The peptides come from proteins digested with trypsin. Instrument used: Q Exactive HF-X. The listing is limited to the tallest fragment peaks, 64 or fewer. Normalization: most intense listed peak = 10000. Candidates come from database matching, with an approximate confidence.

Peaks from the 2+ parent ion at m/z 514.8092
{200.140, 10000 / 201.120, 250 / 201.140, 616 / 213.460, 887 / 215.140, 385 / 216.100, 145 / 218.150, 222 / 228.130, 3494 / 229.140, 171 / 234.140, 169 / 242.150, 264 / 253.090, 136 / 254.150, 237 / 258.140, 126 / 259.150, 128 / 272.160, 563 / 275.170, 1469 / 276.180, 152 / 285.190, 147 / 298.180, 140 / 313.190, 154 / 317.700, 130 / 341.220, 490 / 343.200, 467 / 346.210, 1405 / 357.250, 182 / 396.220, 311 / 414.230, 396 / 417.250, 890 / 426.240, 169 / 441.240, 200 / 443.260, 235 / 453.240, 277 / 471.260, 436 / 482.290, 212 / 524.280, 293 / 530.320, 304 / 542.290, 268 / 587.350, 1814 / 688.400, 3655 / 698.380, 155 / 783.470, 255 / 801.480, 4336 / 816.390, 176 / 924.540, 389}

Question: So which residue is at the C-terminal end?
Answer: K (lysine).

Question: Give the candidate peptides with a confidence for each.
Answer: NIITGLAAGAK [high, 99%]

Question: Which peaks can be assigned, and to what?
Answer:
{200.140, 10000 [a2] / 201.120, 250 [y2-NH3] / 201.140, 616 [none] / 213.460, 887 [none] / 215.140, 385 [internal-IT] / 216.100, 145 [none] / 218.150, 222 [y2] / 228.130, 3494 [b2] / 229.140, 171 [none] / 234.140, 169 [none] / 242.150, 264 [internal-GLA] / 253.090, 136 [none] / 254.150, 237 [internal-ITG-H2O] / 258.140, 126 [y3-NH3] / 259.150, 128 [none] / 272.160, 563 [internal-ITG] / 275.170, 1469 [y3] / 276.180, 152 [none] / 285.190, 147 [none] / 298.180, 140 [none] / 313.190, 154 [none] / 317.700, 130 [none] / 341.220, 490 [b3] / 343.200, 467 [internal-TGLA] / 346.210, 1405 [y4] / 357.250, 182 [none] / 396.220, 311 [none] / 414.230, 396 [none] / 417.250, 890 [y5] / 426.240, 169 [none] / 441.240, 200 [none] / 443.260, 235 [none] / 453.240, 277 [none] / 471.260, 436 [none] / 482.290, 212 [none] / 524.280, 293 [none] / 530.320, 304 [y6] / 542.290, 268 [none] / 587.350, 1814 [y7] / 688.400, 3655 [y8] / 698.380, 155 [none] / 783.470, 255 [y9-H2O] / 801.480, 4336 [y9] / 816.390, 176 [none] / 924.540, 389 [none]}

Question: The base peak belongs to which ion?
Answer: m/z 200.140 represents a2, namely the first 2 residues (NI), charge 1+, minus CO.

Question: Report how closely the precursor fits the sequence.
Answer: The theoretical m/z is 514.8086, which gives an error of +1.2 ppm.

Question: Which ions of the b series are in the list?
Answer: b2 and b3.